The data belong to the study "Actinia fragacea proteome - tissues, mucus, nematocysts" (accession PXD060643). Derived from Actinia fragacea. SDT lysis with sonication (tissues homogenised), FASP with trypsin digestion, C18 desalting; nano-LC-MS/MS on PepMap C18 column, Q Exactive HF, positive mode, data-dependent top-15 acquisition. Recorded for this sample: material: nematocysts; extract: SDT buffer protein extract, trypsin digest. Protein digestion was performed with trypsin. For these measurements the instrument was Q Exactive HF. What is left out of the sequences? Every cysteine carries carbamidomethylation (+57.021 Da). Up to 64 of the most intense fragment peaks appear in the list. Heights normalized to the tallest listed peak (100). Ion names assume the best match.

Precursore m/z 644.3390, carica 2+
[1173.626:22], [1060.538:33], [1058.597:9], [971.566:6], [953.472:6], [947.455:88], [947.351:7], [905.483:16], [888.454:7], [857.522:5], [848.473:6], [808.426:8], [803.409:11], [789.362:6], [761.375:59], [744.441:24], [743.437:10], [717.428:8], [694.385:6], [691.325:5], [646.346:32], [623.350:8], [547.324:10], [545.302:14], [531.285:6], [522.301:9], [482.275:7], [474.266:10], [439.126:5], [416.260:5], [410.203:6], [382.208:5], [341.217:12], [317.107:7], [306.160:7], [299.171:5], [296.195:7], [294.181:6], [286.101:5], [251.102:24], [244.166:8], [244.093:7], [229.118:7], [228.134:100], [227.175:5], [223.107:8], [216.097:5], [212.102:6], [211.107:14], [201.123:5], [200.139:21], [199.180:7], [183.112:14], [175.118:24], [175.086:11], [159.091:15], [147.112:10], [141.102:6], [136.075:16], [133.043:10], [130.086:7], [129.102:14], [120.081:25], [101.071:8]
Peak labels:
* 175.118 = y1 +R
* 474.266 = y4 +GLE
* 545.302 = y5 +A
* 646.346 = y6 +T
* 761.375 = y7 +D
* 947.455 = y8 +W
* 1060.538 = y9 +I
* 228.134 = b2 +LN
* 341.217 = b3 +I
* 211.107 = b2-NH3
* 200.139 = a2
* 159.091 = W immonium
Suggested sequence: LNIWDTAGLER 99%
Mods: none | Calculated monoisotopic mass: 1286.6619 Da | Error: +1.2 ppm | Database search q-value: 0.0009 | Protein: Ras-related protein Rab-18-B-like (LOC116300971, A0A6P8IGB5) | Residues: 62-72 | Order taken from the database: L1-N2, G8-E10